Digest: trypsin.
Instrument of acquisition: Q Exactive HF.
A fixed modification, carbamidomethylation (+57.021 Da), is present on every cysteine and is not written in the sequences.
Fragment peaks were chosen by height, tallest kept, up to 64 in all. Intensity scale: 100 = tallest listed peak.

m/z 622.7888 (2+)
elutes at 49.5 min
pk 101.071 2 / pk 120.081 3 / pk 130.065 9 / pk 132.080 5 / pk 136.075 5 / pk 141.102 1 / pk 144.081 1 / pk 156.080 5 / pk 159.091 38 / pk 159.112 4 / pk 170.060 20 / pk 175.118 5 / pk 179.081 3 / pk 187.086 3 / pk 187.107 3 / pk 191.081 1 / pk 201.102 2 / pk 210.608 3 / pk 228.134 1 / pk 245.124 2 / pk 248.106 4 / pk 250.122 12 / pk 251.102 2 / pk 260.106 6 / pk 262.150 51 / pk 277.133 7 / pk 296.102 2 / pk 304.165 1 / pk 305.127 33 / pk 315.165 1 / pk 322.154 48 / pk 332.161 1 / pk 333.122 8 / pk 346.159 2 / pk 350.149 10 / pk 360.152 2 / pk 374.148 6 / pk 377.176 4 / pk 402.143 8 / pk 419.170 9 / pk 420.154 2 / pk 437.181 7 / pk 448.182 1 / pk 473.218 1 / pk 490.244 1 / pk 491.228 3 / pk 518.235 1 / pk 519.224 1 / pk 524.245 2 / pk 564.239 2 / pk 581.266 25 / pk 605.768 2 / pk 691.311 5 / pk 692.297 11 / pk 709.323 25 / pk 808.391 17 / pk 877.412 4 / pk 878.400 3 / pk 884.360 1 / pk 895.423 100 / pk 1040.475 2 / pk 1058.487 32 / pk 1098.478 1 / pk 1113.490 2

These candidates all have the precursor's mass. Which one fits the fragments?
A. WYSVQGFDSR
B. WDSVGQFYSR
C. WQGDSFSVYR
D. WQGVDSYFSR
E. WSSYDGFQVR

Choice A, WYSVQGFDSR. Matches (b and y ions) = 11 for A, 3 for B, 2 for C, 3 for D and 2 for E.

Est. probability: 99%
Assigned peaks: y8 895.423; y2 262.150; a2 322.154; Imm-W 159.091; y9 1058.487; y6 709.323; y5 581.266; y7 808.391; y6-NH3 692.297; b2 350.149; b3-H2O 419.170; b3 437.181; Imm-Y 136.075; y6-H2O 691.311; y1 175.118; y3 377.176; internal SV-CO 159.112; y8-H2O 877.412; y8-NH3 878.400; Imm-F 120.081; internal SV 187.107; y5-NH3 564.239; y9-H2O 1040.475; Imm-Q 101.071; y2-NH3 245.124; y4 524.245; y3-NH3 360.152; y6-H2O++ 346.159; internal YS 251.102; internal SVQ 315.165; b4-H2O 518.235; internal VQ 228.134; internal QGFD 448.182